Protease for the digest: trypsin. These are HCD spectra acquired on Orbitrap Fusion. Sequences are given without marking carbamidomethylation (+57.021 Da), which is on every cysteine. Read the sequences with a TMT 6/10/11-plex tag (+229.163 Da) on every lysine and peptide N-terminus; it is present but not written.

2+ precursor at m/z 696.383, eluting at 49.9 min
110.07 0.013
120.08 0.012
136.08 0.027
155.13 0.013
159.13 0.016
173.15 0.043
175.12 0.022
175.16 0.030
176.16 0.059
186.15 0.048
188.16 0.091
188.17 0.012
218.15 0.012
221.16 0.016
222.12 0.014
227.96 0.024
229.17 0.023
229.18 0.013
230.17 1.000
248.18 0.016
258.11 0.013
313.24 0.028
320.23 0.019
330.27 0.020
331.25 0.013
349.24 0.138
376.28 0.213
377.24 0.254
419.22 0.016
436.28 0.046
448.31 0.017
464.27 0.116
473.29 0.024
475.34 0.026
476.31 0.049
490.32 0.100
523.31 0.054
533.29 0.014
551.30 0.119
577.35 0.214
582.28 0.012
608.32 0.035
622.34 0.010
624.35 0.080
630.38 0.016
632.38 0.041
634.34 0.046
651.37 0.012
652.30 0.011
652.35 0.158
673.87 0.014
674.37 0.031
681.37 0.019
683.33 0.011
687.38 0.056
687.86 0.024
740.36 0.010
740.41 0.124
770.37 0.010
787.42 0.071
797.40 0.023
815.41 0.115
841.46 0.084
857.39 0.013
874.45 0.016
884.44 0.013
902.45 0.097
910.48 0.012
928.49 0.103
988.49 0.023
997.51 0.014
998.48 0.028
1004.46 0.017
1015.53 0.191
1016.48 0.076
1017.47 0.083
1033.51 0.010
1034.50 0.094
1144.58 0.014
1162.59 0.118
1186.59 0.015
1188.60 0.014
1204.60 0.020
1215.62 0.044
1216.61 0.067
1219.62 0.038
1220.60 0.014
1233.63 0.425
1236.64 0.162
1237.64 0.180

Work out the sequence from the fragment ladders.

Charge 2+ and m/z 696.383 put the neutral mass of the precursor at 1390.751 Da.

With water plus a proton (19.018) as the starting point, the y ladder from the C-terminus reads:
y1 376.28: +357.26 = K(+229.16)
y2 490.32: +114.04 = N
y3 577.35: +87.03 = S
y4 740.41: +163.06 = Y
y5 841.46: +101.05 = T
y6 928.49: +87.03 = S
y7 1015.53: +87.04 = S
The last y ion falls 376.23 short of MH+, which corresponds to F with the terminal +229.16

b ladder, starting at 1.007 for a proton, read from the N-terminus:
b1 377.24: +376.23 = F with the terminal +229.16
b2 464.27: +87.03 = S
b3 551.30: +87.03 = S
b4 652.35: +101.05 = T
b5 815.41: +163.06 = Y
b6 902.45: +87.04 = S
b7 1016.48: +114.03 = N
End of the b ladder to MH+ - H2O: 357.27 = K(+229.16)

The spectrum is assigned to FSSTYSNK, calculated mass 1390.750 Da.

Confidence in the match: secure, 99%
Fragment ions: immonium F 120.08, immonium Y 136.08, intact tag 230.17, a1 349.24, y1 376.28, b1 377.24, a2 436.28, b2 464.27, y2-NH3 473.29, y2 490.32, a3 523.31, b3-H2O 533.29, b3 551.30, y3 577.35, a4 624.35, b4-H2O 634.34, b4 652.35, p-H2O^2 687.38, p-NH3^2 687.86, y4 740.41, a5 787.42, b5-H2O 797.40, b5 815.41, y5 841.46, a6 874.45, b6-H2O 884.44, b6 902.45, y6-H2O 910.48, y6 928.49, a7 988.49, y7-H2O 997.51, b7-H2O 998.48, y7 1015.53, b7 1016.48